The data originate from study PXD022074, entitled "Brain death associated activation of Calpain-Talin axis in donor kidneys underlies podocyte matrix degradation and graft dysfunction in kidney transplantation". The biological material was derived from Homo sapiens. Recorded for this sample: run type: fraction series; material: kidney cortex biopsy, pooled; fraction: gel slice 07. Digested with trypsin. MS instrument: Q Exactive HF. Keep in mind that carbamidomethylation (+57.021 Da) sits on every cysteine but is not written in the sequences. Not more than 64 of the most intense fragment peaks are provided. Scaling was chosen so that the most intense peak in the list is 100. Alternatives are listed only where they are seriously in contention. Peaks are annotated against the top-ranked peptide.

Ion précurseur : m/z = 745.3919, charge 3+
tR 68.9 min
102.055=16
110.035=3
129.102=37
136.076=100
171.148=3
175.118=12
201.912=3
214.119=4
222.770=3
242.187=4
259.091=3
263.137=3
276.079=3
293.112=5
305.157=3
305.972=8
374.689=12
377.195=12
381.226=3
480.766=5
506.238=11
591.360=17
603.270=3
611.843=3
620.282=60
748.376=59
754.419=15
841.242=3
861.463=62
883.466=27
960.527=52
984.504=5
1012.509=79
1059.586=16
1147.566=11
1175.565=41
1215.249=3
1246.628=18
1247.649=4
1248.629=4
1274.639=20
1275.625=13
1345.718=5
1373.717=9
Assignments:
175.118	y1+ +R
377.195	y3+ +MA
506.238	y4+ +E
620.282	y5+ +N
748.376	y6+ +K
374.689	y6++
861.463	y7+ +L
960.527	y8+ +V
480.766	y8++
1059.586	y9+ +V
381.226	b3+ +[Gln->pyro-Glu]-QLR
591.360	b5+ +PL
754.419	b6+ +Y
883.466	b7+ +E
1012.509	b8+ +E
1175.565	b9+ +Y
1274.639	b10+ +V
1373.717	b11+ +V
1345.718	a11+
242.187	int. LK
259.091	int. EE
263.137	int. YV
293.112	int. YE
102.055	imm. E
136.076	imm. Y
Top candidate: [Gln->pyro-Glu]-QLRPLYEEYVVLKNEMAR
Certainty: 99%
PTMs: cyclisation to pyroglutamate on the N-terminus | Error: -1.2 ppm | Bond coverage: 13 of 17 | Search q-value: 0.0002 | From protein: Angiotensin-converting enzyme 2 (ACE2, Q9BYF1) | Organism: Homo sapiens | Residues whose order the peaks leave open: Q1-R3, P4-L5, M16-A17